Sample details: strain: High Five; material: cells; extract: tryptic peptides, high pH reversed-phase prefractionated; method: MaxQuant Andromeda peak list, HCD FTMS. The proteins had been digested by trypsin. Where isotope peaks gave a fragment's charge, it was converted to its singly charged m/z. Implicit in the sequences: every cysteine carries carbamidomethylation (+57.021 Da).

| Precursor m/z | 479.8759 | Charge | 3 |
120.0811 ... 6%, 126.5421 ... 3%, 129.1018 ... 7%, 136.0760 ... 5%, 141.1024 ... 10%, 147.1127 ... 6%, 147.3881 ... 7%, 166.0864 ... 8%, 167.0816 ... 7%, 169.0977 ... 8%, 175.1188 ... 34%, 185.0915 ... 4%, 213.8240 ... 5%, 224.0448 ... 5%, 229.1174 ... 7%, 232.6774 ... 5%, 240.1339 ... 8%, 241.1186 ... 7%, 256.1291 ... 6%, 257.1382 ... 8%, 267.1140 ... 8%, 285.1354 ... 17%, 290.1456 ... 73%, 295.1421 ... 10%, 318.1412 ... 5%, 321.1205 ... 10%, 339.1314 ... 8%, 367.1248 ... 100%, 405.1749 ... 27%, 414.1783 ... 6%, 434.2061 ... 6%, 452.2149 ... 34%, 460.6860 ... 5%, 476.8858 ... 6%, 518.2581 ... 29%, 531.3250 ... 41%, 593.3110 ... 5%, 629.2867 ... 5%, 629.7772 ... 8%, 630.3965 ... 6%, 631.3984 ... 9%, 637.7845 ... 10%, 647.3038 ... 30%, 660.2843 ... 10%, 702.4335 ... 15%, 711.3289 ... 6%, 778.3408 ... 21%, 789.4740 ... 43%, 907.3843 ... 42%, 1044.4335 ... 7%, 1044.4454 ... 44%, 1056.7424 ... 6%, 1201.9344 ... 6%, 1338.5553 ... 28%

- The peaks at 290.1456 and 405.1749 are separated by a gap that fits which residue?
  A difference of 115.0293 is observed; it matches aspartate (D), residue mass 115.0269.

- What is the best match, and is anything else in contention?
  VM(+15.99)FHEMELDDR (confidence 0.99)

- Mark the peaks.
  [(175.1188, "y1"), (290.1456, "y2"), (405.1749, "y3"), (518.2581, "y4"), (647.3038, "y5"), (778.3408, "y6"), (907.3843, "y7"), (1044.4454, "y8"), (1338.5553, "y10"), (660.2843, "b5"), (460.6860, "b7^2"), (629.2867, "y5-H2O"), (229.1174, "internal-LD"), (257.1382, "internal-FH-CO"), (285.1354, "internal-FH"), (414.1783, "internal-FHE"), (120.0811, "imm. F")]